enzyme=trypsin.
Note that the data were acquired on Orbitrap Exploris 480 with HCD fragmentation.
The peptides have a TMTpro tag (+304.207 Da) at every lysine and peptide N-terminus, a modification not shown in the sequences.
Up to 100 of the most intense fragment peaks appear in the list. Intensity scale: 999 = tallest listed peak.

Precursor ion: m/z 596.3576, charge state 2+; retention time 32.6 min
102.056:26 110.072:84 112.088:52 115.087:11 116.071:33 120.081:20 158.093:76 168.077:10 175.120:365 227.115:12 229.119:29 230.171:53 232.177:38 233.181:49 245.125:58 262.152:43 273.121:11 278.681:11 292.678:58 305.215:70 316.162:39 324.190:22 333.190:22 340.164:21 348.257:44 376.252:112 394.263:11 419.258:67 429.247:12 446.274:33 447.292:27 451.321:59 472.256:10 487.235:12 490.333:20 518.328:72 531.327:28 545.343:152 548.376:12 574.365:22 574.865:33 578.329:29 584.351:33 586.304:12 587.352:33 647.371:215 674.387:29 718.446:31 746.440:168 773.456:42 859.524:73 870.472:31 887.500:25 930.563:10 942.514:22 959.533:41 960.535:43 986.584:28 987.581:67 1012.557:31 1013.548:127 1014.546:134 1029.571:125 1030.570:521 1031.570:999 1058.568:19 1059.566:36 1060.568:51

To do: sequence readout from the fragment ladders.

The 2+ precursor at m/z 596.3576 corresponds to a neutral mass of 1190.701 Da.

y ions: C-terminus first, starting mass water plus a proton (19.018):
y1 175.120: +156.102 = R
y2 262.152: +87.032 = S
y3 333.190: +71.038 = A
y4 446.274: +113.084 = L/I
y5 545.343: +99.069 = V
y6 674.387: +129.044 = E
y7 773.456: +99.069 = V
From the last y ion up to MH+: 418.25 = N with the terminal +304.21

Reading the b ions from the N-terminus, with a proton (1.007) as the start:
b1 419.258: +418.251 = N with the terminal +304.21
b2 518.328: +99.070 = V
b3 647.371: +129.043 = E
b4 746.440: +99.069 = V
b5 859.524: +113.084 = L/I
b6 930.563: +71.039 = A
From the last b ion to the whole peptide (MH+, less water): 243.13 = possibly R + S (order not shown)

The matching peptide is NVEVLASR; 1190.694 Da is its calculated mass. Note that the steps do not separate L from I.

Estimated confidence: 0.99
Matched peaks:
mz,ion
102.056,imm(E)
112.088,imm(R-NH3)
158.093,y1-NH3
175.120,y1
245.125,y2-NH3
262.152,y2
305.215,whole tag
316.162,y3-NH3
333.190,y3
419.258,b1
429.247,y4-NH3
446.274,y4
490.333,a2
518.328,b2
545.343,y5
587.352,p-H2O++
647.371,b3
674.387,y6
718.446,a4
746.440,b4
773.456,y7
859.524,b5
930.563,b6